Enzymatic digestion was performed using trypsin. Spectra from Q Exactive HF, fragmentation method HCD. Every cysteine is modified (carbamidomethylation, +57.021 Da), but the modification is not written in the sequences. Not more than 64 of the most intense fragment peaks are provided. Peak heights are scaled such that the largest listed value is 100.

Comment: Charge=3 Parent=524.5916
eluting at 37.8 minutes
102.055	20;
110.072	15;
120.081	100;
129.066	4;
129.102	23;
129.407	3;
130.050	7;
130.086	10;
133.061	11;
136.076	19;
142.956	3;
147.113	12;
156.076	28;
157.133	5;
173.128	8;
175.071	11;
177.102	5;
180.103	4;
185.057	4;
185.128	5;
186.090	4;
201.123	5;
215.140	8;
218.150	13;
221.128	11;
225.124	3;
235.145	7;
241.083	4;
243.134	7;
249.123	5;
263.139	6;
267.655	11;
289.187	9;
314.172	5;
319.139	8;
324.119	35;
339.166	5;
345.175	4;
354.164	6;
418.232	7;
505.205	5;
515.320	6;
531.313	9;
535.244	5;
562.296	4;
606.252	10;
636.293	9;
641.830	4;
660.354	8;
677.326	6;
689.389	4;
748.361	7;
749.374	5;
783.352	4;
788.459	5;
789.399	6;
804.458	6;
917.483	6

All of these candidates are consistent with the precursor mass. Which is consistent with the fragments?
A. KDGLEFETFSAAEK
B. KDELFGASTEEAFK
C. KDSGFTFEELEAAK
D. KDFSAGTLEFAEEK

Best fit: C

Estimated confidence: almost certain
Peak annotations:
mz,ion
102.055,imm(E)
120.081,imm(F)
129.102,y1-H2O
130.086,y1-NH3
147.113,y1
201.123,y2-NH3
218.150,y2
289.187,y3
314.172,internal LEA
418.232,y4
531.313,y5
535.244,b5
636.293,b6
660.354,y6
789.399,y7